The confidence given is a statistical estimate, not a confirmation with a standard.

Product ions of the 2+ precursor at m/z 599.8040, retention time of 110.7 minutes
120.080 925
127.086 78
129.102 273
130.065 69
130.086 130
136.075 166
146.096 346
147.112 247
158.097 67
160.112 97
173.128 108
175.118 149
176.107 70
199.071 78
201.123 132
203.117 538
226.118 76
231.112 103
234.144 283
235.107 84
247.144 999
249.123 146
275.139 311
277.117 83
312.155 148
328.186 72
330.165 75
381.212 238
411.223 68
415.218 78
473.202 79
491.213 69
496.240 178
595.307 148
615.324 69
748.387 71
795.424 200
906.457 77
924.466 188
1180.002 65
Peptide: (+26)-TFESLVDFSK
Chance of being right: 0.80
Other possibilities: something unlisted (confidence 0.20)
Observed mass: 1197.593 Da
Matched peaks:
m/z 120.080: imm. F
m/z 129.102: y1-H2O
m/z 130.086: y1-NH3
m/z 147.112: y1
m/z 173.128: int(SL-CO)
m/z 201.123: int(SL)
m/z 234.144: y2
m/z 235.107: int(FS)
m/z 247.144: a2
m/z 249.123: int(FE-CO)
m/z 275.139: b2
m/z 277.117: int(FE)
m/z 312.155: int(ESL-H2O)
m/z 328.186: int(LVD)
m/z 330.165: int(ESL)
m/z 381.212: y3
m/z 415.218: int(SLVD)
m/z 473.202: b4-H2O
m/z 491.213: b4
m/z 496.240: y4
m/z 595.307: y5
m/z 795.424: y7
m/z 906.457: y8-H2O
m/z 924.466: y8

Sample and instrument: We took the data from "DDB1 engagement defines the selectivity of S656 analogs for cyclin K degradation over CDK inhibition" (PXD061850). Sample species: Homo sapiens. Experimental condition: strain: OCI-AML5; material: cells. Enzymatic digestion was performed using trypsin. Fragment spectra were generated by HCD and measured on Q Exactive HF.